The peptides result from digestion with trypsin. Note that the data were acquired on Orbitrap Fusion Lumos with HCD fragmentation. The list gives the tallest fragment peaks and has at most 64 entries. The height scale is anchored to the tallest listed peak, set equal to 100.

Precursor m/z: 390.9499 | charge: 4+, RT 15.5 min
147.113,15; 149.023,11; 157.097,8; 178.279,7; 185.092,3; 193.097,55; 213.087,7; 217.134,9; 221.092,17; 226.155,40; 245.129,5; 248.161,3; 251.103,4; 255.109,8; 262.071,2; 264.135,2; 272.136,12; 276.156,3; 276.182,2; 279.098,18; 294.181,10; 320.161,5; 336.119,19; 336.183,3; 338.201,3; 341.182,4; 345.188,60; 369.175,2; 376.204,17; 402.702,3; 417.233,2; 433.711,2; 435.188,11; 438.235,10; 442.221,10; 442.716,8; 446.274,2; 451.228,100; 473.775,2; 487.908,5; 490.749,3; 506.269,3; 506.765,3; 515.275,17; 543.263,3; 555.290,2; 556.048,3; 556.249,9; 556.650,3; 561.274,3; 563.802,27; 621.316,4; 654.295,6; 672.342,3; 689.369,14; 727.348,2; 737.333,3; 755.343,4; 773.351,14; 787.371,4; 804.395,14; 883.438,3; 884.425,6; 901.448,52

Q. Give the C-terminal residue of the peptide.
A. That is lysine (K).

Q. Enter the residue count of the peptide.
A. The peptide has 14 residues.

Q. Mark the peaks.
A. 147.113 (y1) | 248.161 (y2) | 689.369 (y6) | 345.188 (y6(2+)) | 804.395 (y7) | 402.702 (y7(2+)) | 901.448 (y8) | 451.228 (y8(2+)) | 515.275 (y9(2+)) | 563.802 (y10(2+)) | 376.204 (y10(3+)) | 621.316 (y11(2+)) | 487.908 (y13(3+)) | 157.097 (b2) | 320.161 (b3) | 435.188 (b4) | 672.342 (y6-17) | 336.183 (y6-18(2+)) | 787.371 (y7-17) | 883.438 (y8-18) | 884.425 (y8-17) | 442.221 (y8-18(2+)) | 442.716 (y8-17(2+)) | 506.269 (y9-18(2+)) | 506.765 (y9-17(2+)) | 555.290 (y10-17(2+)) | 185.092 (int(DP-28)) | 193.097 (int(GY-28)) | 213.087 (int(DP)) | 221.092 (int(GY)) | 226.155 (int(PK)) | 251.103 (int(YD-28)) | 279.098 (int(YD)) | 336.119 (int(GYD)) | 341.182 (int(DPK)) | 438.235 (int(DPKP)) | 654.295 (int(PDGRNN))

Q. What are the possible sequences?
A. VGYDPKPDGRNNTK (99%)

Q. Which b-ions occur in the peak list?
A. b2, b3 and b4.

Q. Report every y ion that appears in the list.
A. y1, y2, y6, y7, y8, y9, y10, y11 and y13.

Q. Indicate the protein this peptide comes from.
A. Mitochondrial thiamine pyrophosphate carrier (SLC25A19, Q9HC21, Homo sapiens), residues 2 to 15.